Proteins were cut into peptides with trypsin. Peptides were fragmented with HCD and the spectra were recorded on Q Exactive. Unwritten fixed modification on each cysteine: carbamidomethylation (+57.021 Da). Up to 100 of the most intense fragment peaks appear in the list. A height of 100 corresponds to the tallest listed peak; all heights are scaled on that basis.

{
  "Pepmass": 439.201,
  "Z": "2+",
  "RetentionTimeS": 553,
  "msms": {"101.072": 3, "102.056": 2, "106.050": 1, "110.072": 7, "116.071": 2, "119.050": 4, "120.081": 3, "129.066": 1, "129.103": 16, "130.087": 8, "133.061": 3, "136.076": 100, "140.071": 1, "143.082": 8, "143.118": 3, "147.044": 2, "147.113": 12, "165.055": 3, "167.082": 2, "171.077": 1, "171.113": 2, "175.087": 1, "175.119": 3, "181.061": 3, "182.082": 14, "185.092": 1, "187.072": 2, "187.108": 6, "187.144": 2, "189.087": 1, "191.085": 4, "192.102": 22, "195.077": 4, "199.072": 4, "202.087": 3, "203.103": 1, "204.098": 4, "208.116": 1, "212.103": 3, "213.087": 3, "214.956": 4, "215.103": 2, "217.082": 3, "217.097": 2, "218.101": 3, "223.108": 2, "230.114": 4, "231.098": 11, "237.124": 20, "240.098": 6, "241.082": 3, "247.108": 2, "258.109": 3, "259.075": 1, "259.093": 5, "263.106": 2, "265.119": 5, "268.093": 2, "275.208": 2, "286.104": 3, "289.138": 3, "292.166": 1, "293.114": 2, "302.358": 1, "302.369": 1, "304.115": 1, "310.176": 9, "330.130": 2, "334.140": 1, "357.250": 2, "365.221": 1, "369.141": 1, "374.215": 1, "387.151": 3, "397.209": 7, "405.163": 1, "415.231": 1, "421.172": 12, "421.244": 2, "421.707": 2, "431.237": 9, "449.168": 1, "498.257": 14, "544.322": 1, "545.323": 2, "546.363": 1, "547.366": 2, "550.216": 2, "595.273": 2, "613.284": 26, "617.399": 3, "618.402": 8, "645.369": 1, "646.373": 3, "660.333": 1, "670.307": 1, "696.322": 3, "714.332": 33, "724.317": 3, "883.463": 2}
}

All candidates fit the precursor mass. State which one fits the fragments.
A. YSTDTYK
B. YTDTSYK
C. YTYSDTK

B, peptide YTDTSYK.

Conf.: 0.99
Peaks accounted for:
147.113 → y1
310.176 → y2
397.209 → y3
498.257 → y4
613.284 → y5
714.332 → y6
265.119 → b2
129.103 → y1-H2O
130.087 → y1-NH3
292.166 → y2-H2O
595.273 → y5-H2O
696.322 → y6-H2O
247.108 → b2-H2O
550.216 → b5-H2O
237.124 → a2
171.077 → internal-TS-H2O
189.087 → internal-TS
199.072 → internal-TD-H2O
217.082 → internal-TD
286.104 → internal-DTS-H2O
304.115 → internal-DTS
405.163 → internal-TDTS
136.076 → Y immonium